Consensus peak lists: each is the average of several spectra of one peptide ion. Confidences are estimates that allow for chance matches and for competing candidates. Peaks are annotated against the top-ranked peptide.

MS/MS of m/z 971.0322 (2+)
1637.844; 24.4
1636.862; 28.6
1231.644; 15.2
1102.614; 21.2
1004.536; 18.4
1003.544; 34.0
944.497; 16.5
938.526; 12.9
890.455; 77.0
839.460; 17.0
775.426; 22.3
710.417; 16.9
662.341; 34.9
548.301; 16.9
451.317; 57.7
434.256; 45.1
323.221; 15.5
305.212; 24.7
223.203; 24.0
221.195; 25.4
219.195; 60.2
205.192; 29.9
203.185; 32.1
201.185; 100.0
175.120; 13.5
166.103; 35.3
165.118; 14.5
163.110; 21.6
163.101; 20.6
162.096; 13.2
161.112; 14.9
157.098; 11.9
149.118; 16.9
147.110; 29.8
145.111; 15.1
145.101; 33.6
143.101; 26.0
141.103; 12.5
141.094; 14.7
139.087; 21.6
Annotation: y(1) +K[+304.2054] at 451.317; y(3) +C[+57.0215]V at 710.417; y(4) +E at 839.460; y(5) +V at 938.526; b(1) +[+304.2054]-E at 434.256; b(2) +N at 548.301; b(3) +N at 662.341; b(4) +I at 775.426; b(5) +D at 890.455; b(6) +I at 1003.544; b(7) +V at 1102.614; b(8) +E at 1231.644; whole tag at 305.212; b(6) M+1 at 1004.536
Sequence: [+304.2054]-ENNIDIVEC[+57.0215]VK[+304.2054] (0.99)
Modifications: an iTRAQ 8-plex tag on the N-terminus, carbamidomethylation on C9 and an iTRAQ 8-plex tag on K11 | Chemical formula: C69[13C]14H141N21[15N]2O27S | Calculated monoisotopic mass: 1940.0498 Da | Bond coverage: 9 of 10 | Source protein: Uncharacterized protein YheV (yheV, P0ADW8) | Organism: Escherichia coli | Order not fixed by the main ion series: C9-V10

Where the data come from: Sampled organism(s): Escherichia coli. Fragmentation | HCD.